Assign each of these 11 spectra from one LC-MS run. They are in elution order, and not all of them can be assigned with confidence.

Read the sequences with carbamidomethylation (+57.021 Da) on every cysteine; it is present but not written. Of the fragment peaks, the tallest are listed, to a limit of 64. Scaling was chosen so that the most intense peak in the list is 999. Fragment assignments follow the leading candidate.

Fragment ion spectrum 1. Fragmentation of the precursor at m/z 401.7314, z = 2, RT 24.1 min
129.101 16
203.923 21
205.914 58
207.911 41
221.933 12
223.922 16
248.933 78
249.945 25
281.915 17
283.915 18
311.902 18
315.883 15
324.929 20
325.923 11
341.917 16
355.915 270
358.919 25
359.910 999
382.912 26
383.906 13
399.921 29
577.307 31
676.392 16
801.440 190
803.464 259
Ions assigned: none
Plausible peptides: no reliable match

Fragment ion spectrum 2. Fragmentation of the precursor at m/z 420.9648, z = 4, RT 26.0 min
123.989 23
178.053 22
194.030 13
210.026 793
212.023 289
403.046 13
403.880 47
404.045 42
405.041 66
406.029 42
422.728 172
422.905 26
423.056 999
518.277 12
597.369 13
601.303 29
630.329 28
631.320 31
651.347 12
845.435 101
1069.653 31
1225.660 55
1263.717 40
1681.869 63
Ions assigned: none
Plausible peptides: unidentified

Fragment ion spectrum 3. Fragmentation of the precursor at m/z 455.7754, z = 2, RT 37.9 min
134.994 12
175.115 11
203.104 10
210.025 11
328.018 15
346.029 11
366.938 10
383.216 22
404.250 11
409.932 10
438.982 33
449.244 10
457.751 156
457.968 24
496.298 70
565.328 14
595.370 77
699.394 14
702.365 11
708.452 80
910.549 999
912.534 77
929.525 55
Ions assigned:
- 383.216: y(3)
- 496.298: y(4)
- 595.370: y(5)
- 708.452: y(6)
- 203.104: b(2)
- 910.549: prec
Plausible peptides: {"TTLVIAHR": "90%"}
PTMs: none
Monoisotopic mass: 909.5396 Da
Precursor error: -3.7 ppm
Backbone bonds with an ion: 4 of 7
Order not fixed by the main ion series: A6-R8

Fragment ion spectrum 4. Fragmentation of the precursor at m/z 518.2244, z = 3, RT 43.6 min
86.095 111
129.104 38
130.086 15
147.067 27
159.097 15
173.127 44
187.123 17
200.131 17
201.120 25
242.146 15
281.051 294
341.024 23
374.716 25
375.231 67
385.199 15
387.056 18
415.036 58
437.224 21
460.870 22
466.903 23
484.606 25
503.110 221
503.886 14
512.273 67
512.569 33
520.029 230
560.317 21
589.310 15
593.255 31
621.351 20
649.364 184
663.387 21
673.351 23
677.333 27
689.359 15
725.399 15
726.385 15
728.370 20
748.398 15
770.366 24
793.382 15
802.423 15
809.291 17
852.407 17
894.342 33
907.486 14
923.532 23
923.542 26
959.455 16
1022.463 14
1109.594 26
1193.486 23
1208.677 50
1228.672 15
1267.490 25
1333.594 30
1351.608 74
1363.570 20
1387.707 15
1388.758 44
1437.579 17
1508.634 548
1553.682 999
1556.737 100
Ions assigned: none
Plausible peptides: no peptide assigned

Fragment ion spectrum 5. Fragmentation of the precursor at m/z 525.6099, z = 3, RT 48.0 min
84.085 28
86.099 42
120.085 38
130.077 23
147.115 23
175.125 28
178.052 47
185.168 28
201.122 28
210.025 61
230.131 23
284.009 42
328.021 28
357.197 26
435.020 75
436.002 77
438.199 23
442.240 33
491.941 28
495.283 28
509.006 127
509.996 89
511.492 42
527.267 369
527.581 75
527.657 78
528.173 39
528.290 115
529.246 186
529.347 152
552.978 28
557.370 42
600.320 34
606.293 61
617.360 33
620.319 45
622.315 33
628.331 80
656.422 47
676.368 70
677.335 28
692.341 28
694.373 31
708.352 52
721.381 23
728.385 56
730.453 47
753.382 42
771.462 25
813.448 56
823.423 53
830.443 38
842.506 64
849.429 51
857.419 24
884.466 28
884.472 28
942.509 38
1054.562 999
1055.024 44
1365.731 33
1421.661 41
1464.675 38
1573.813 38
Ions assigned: none
Plausible peptides: no confident match

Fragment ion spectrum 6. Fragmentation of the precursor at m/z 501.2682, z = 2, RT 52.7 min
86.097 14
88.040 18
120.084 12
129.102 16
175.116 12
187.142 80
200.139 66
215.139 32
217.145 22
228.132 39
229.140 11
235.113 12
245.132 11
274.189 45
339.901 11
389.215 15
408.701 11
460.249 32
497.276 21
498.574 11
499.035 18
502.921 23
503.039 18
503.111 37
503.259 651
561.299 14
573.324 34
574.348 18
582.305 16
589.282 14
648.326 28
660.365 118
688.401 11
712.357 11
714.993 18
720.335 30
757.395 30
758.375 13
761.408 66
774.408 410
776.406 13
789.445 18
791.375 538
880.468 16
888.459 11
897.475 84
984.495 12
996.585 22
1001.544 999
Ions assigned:
- 175.116: y(1)
- 274.189: y(2)
- 389.215: y(3)
- 460.249: y(4)
- 573.324: y(5)
- 660.365: y(6)
- 774.408: y(7)
- 228.132: b(2)
- 757.395: y(7)-NH3
- 200.139: a(2)
- 86.097: Imm-L/I
- 88.040: Imm-D
Plausible peptides: {"NLNSLADVR": "90%"}
PTMs: none
Monoisotopic mass: 1000.5302 Da
Precursor error: -8.3 ppm
Backbone bonds with an ion: 7 of 8
Order not fixed by the main ion series: N1-L2

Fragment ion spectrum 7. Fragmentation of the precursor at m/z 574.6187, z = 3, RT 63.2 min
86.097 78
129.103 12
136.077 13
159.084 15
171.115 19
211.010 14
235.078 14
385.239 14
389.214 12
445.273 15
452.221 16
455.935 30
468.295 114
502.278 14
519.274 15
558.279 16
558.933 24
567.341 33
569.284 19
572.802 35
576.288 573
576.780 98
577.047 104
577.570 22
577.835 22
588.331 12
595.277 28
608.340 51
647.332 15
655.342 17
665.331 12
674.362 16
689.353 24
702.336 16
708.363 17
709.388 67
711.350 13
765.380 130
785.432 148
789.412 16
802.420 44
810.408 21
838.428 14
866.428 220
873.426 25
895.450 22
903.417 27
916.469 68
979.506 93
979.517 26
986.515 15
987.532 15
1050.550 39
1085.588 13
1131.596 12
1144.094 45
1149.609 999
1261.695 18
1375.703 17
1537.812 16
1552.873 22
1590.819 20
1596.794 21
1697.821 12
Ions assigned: none
Plausible peptides: unidentified

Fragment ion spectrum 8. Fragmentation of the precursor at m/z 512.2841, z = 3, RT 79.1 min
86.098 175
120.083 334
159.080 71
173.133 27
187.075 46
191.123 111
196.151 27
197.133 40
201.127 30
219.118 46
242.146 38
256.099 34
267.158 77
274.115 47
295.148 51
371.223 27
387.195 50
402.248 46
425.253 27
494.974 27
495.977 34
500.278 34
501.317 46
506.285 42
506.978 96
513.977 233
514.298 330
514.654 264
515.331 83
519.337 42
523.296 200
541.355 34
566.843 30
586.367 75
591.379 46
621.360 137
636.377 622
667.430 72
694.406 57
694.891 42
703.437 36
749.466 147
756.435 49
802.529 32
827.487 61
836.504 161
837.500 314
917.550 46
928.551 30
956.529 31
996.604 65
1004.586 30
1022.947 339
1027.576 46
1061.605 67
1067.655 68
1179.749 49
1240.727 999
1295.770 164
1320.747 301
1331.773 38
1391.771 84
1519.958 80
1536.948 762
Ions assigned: none
Plausible peptides: unassigned

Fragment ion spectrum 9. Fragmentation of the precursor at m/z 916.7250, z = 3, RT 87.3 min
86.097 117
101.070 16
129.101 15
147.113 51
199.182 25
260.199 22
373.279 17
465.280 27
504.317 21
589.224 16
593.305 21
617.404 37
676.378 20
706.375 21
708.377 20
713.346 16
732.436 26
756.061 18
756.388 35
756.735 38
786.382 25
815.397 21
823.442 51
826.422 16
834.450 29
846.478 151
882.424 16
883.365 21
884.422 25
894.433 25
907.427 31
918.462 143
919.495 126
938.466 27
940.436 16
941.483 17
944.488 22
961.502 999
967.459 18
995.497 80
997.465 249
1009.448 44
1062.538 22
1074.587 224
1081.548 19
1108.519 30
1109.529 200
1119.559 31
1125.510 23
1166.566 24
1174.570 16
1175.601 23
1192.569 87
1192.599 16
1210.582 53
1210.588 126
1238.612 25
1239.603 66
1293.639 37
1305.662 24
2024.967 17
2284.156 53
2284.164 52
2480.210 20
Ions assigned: none
Plausible peptides: unknown

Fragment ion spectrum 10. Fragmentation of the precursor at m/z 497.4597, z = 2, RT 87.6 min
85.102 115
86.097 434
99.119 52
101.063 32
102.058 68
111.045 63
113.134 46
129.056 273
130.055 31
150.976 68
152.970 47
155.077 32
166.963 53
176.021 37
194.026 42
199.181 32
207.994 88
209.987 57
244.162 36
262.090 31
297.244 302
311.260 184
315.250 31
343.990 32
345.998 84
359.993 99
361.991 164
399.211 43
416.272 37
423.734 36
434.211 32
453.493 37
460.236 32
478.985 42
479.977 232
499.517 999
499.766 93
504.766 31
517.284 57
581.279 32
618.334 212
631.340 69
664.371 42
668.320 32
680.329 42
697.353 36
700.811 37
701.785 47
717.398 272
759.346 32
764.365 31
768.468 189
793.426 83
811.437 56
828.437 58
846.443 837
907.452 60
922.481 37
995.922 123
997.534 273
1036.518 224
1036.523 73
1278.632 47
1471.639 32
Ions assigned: none
Plausible peptides: unknown

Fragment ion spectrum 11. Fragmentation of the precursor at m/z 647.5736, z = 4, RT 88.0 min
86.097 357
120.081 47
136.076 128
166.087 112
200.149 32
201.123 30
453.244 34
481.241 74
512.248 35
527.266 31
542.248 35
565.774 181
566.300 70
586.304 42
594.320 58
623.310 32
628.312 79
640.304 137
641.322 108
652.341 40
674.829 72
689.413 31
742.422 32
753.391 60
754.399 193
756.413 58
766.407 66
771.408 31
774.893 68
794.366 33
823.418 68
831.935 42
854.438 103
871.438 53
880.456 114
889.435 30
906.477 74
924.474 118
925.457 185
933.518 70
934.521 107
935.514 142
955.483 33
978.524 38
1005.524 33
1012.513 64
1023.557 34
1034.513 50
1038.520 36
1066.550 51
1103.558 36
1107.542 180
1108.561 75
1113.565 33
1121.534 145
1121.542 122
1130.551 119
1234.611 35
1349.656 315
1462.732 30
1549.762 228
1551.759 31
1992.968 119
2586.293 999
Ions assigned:
- 527.266: y(4)
- 628.312: y(5)
- 756.413: y(6)
- 871.438: y(7)
- 1034.513: y(8)
- 1121.534: y(9)
- 1234.611: y(10)
- 674.829: y(11)++
- 774.893: y(13)++
- 1992.968: y(17)
- 481.241: b(4)
- 594.320: b(5)
- 1038.520: b(9)
- 1107.542: b(10)-H2O
- 2586.293: prec
- 86.097: Imm-L/I
- 120.081: Imm-F
- 136.076: Imm-Y
Plausible peptides: {"IGYFLTDDLSLNLSYDKTNHTR isolated at M+1": "90%"}
PTMs: none
Monoisotopic mass: 2585.2762 Da
Backbone bonds with an ion: 11 of 21
Order not fixed by the main ion series: I1-F4, T6-L9, S10-L11, N19-R22

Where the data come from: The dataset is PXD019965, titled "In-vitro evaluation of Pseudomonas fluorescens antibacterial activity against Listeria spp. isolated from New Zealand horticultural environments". The origin of the sample is Pseudomonas fluorescens. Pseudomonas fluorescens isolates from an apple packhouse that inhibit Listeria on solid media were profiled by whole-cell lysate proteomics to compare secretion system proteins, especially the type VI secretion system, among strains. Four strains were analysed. Experimental condition: material: cells; medium: BHI broth; time: 24 h growth; extract: whole-cell lysate, tryptic digest. The proteins were cleaved with trypsin. Note that the instrument was TripleTOF 6600.